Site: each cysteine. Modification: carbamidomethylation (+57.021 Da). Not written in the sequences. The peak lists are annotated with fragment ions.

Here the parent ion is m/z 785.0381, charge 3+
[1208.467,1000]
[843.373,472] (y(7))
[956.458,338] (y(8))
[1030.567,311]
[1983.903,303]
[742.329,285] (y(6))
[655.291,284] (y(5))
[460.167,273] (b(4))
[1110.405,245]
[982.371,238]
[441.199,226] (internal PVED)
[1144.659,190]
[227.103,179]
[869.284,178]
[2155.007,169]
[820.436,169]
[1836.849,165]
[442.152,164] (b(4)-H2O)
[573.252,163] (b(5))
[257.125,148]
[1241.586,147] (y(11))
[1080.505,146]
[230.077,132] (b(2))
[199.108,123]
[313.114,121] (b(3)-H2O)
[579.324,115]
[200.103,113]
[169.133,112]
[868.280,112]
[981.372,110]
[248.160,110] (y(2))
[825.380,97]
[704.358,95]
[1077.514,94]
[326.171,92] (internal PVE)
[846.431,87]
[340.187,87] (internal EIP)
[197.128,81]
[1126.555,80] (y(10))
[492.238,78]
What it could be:
1) NDTEIPVEDVDGLLTSYDETK (99%)
Modifications: none
Molecular formula: C100H157N23O42
Mass error: +2.9 ppm
Intensity explained: 39%
Bonds covered: 10 of 20
Measured neutral mass: 2352.092 Da
Specificity: one end was not made by the enzyme

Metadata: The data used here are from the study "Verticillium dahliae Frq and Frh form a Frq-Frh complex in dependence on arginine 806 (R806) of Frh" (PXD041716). Organism: Verticillium dahliae JR2. Recorded for this sample: strain: JR2; material: mycelium; medium: simulated xylem medium; time: 2 days; extract: GFP pull-down eluate. Cleaved with trypsin. For these measurements the instrument was Q Exactive HF. Fragment peaks have been charge-reduced to 1+ wherever their charge could be determined.